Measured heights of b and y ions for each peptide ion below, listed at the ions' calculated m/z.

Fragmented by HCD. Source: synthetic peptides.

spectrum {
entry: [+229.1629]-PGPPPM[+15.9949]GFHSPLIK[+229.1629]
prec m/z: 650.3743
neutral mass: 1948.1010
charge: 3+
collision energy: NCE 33
m/z;интенсивность;отнесение
350.252;50;y4++
376.276;320;y1
384.244;150;b2
393.768;20;y5++
462.297;80;y6++
481.297;50;b3
489.360;180;y2
564.342;10;y8++
578.350;10;b4
582.297;290;b9++
602.444;90;y3
625.813;310;b10++
699.497;1000;y4
730.882;20;b12++
734.913;10;y11++
783.439;20;y12++
786.529;340;y5
822.438;30;b6
879.460;60;b7
923.588;40;y6
1026.528;120;b8
}

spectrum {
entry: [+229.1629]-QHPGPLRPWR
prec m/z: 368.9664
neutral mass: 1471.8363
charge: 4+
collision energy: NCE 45
m/z;интенсивность;отнесение
175.119;790;y1
229.629;20;y3++
248.147;30;b2++
296.674;10;b3++
325.185;30;b4++
358.229;1000;b1
361.198;130;y2
364.222;40;y5++
412.748;50;y6++
458.251;590;y3
489.785;30;y8++
495.288;180;b2
}

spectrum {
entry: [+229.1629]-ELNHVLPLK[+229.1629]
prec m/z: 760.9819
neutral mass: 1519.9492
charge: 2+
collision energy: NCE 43
m/z;интенсивность;отнесение
359.213;690;b1
362.203;90;b4++
376.276;970;y1
472.297;400;b2
489.360;150;y2
586.340;610;b3
586.413;1000;y3
699.497;440;y4
723.399;960;b4
798.565;100;y5
822.467;350;b5
935.551;140;b6
1145.688;20;b8
}

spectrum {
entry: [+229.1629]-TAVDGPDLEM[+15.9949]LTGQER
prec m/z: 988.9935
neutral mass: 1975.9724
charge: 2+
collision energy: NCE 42
m/z;интенсивность;отнесение
175.119;500;y1
304.162;70;y2
331.218;680;b1
402.255;840;b2
432.220;50;y3
489.242;300;y4
501.323;380;b3
590.289;120;y5
616.350;1000;b4
673.372;210;b5
703.373;130;y6
885.452;500;b7
998.536;80;b8
1127.578;110;b9
}

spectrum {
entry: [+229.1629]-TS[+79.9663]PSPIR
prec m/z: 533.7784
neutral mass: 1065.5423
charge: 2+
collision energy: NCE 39
m/z;интенсивность;отнесение
175.119;1000;y1
331.218;120;b1
385.256;290;y3
472.288;50;y4
498.216;100;b2
569.341;1000;y5
892.438;40;b6
}

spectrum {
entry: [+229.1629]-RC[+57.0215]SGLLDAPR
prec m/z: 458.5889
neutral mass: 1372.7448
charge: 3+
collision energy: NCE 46
m/z;интенсивность;отнесение
175.119;880;y1
193.639;110;b1++
272.172;280;y2
273.655;50;b2++
317.171;60;b3++
343.209;1000;y3
345.681;260;b4++
386.271;90;b1
402.223;220;b5++
458.236;250;y4
458.765;90;b6++
516.279;400;b7++
546.302;10;b2
571.320;170;y5
633.334;30;b3
684.404;30;y6
690.355;150;b4
741.425;50;y7
803.440;130;b5
828.457;30;y8
916.524;10;b6
988.488;30;y9
1031.551;40;b7
}

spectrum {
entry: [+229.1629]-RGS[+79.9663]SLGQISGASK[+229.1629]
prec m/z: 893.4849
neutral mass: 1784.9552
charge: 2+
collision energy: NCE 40
m/z;интенсивность;отнесение
376.276;1000;y1
386.271;420;b1
443.293;130;b2
463.308;440;y2
534.345;180;y3
591.366;390;y4
678.398;530;y5
791.482;240;y6
919.541;100;y7
976.562;210;y8
1176.679;160;y10
}

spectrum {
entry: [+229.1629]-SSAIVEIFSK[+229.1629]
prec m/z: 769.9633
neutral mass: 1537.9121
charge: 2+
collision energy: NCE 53
m/z;интенсивность;отнесение
317.202;420;b1
376.276;70;y1
404.234;790;b2
463.308;120;y2
475.271;1000;b3
588.355;470;b4
610.376;60;y3
687.424;150;b5
723.460;10;y4
816.466;100;b6
}

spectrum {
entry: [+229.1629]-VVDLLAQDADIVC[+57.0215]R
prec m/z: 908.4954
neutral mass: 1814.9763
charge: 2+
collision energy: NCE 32
m/z;интенсивность;отнесение
175.119;190;y1
329.239;600;b1
335.150;80;y2
428.307;300;b2
434.218;90;y3
543.334;1000;b3
547.302;750;y4
656.418;390;b4
662.329;40;y5
733.366;600;y6
769.502;460;b5
840.539;260;b6
848.393;120;y7
968.598;100;b7
976.452;140;y8
1047.489;330;y9
1083.625;290;b8
1154.662;40;b9
1160.573;190;y10
1269.689;290;b10
1273.657;400;y11
1382.773;60;b11
1388.684;190;y12
1481.841;40;b12
1487.752;280;y13
1641.872;40;b13
}

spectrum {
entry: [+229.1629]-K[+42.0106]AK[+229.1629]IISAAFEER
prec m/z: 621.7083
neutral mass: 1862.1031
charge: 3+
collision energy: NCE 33
m/z;интенсивность;отнесение
175.119;490;y1
304.162;970;y2
400.276;150;b1
414.789;230;b3++
471.331;380;b4++
527.873;380;b5++
571.389;230;b6++
580.273;30;y4
606.908;290;b7++
642.426;630;b8++
651.310;40;y5
696.906;80;y10++
715.960;430;b9++
722.347;40;y6
732.425;190;y11++
780.482;1000;b10++
809.379;220;y7
845.003;330;b11++
922.463;90;y8
1035.547;50;y9
}

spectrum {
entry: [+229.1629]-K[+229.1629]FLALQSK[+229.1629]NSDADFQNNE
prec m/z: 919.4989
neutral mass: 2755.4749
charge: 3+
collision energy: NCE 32
m/z;интенсивность;отнесение
148.060;70;y1
262.103;128;y2
294.218;81;b1++
367.752;81;b2++
376.146;128;y3
424.294;233;b3++
459.812;302;b4++
516.354;221;b5++
580.384;233;b6++
587.428;337;b1
623.900;70;b7++
802.529;163;b8++
903.066;70;b10++
918.618;105;b4
960.580;628;b11++
996.098;174;b12++
1031.702;81;b5
1053.612;1000;b13++
1127.146;361;b14++
1159.760;70;b6
1191.175;314;b15++
1248.197;128;b16++
}

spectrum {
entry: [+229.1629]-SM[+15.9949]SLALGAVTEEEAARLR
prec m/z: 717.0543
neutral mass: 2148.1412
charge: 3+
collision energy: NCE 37
m/z;интенсивность;отнесение
175.119;1000;y1
258.174;57;y4++
288.203;286;y2
293.693;343;y5++
317.202;229;b1
358.214;486;y6++
422.735;486;y7++
444.304;86;y3
487.257;257;y8++
537.781;457;y9++
551.270;257;b3
586.378;257;y5
587.315;171;y10++
622.833;86;y11++
651.344;314;y12++
664.354;371;b4
707.886;257;y13++
715.421;200;y6
735.391;800;b5
743.405;257;y14++
799.947;543;y15++
843.463;400;y16++
844.464;400;y7
848.475;229;b6
905.496;371;b7
931.480;171;b16++
973.506;314;y8
976.534;428;b8
988.022;143;b17++
1074.554;543;y9
1173.622;143;y10
1244.659;114;y11
1301.681;257;y12
1414.765;86;y13
1485.802;86;y14
}

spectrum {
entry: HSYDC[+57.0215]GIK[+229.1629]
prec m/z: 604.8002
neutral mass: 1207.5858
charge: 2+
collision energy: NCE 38
m/z;интенсивность;отнесение
225.098;1000;b2
376.276;710;y1
388.162;60;b3
489.360;160;y2
503.188;110;b4
546.381;290;y3
706.412;440;y4
821.439;340;y5
984.502;420;y6
1071.534;450;y7
}